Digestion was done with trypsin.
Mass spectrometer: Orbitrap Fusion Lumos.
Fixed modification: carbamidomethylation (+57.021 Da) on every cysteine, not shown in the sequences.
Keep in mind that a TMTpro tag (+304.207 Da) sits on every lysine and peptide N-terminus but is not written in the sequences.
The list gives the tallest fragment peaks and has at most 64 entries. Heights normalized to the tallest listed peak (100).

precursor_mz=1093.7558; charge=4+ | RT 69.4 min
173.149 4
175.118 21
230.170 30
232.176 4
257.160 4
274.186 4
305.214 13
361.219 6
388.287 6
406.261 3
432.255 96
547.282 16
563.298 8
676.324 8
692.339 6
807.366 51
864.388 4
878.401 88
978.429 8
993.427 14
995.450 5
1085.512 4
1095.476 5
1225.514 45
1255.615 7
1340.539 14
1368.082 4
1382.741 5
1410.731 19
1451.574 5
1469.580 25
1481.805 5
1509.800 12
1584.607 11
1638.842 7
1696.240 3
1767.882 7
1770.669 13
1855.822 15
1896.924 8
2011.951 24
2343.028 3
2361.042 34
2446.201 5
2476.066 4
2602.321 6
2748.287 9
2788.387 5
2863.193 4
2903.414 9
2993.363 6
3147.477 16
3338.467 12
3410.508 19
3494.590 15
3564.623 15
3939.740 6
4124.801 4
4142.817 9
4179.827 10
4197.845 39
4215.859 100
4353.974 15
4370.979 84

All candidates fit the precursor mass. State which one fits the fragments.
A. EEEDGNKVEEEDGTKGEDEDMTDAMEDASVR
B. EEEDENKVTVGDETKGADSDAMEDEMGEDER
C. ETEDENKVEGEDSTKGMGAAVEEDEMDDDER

EEEDGNKVEEEDGTKGEDEDMTDAMEDASVR, option A. Ion types: b and y; matched: 34 for A, 5 for B and 2 for C.

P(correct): 99%
Identified fragments: y4 at 432.255, y8 at 878.401, b4 at 807.366, y11 at 1225.514, b30 at 4197.845, y19 at 2361.042, y13 at 1469.580, b12 at 2011.951, y1 at 175.118, b7 at 1410.731, y5 at 547.282, b20 at 3147.477, b23 at 3494.590, y12 at 1340.539, y9 at 993.427, y16 at 1770.669, intact tag at 305.214, b8 at 1509.800, y14 at 1584.607, b18 at 2903.414, b6 at 978.429, y6 at 676.324, b2 at 563.298, b11 at 1896.924, b9 at 1638.842, b10 at 1767.882, y3 at 361.219, b15 at 2602.321, b3 at 692.339, b17 at 2788.387, y13-H2O at 1451.574, a7 at 1382.741, a8 at 1481.805, y20 at 2476.066, y23 at 2863.193, b14++ at 1085.512, y2 at 274.186, b5 at 864.388, y2-NH3 at 257.160, y19-H2O at 2343.028, a1 at 406.261